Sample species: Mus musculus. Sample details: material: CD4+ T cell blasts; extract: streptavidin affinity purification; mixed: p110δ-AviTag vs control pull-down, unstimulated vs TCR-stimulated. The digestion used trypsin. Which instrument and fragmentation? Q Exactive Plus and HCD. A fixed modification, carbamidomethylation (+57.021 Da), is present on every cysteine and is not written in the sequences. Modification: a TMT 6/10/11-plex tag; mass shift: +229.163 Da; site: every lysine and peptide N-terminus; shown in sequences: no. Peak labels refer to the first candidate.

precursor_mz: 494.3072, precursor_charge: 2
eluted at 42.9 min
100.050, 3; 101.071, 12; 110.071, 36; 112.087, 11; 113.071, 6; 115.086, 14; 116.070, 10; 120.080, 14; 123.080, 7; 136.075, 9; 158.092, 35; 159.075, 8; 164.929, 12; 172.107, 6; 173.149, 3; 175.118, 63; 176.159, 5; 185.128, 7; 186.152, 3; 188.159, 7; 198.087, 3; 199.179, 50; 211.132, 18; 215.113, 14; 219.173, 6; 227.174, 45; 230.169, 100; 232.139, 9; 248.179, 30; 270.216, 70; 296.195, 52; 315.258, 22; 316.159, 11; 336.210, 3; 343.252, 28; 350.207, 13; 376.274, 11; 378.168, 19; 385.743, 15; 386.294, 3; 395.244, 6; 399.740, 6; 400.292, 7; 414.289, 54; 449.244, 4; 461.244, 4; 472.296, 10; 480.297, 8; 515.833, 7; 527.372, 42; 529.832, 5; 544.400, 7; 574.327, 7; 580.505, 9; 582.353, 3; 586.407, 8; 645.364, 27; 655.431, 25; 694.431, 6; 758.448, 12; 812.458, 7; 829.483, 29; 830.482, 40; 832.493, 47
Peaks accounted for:
- y1, 175.118
- y2, 232.139
- y4, 461.244
- y5, 574.327
- y6, 645.364
- b1, 343.252
- b2, 414.289
- b3, 527.372
- b4, 655.431
- y1-NH3, 158.092
- y2-NH3, 215.113
- y3-NH3, 316.159
- a1, 315.258
- a2, 386.294
- imm Q, 101.071
- imm R-NH3, 112.087
- whole tag, 230.169
Best match: LALQTGR (99%)
Monoisotopic mass: 986.6076 Da
Precursor mass error: -7.8 ppm
Matched intensity: 40%
Bonds covered: 6 of 6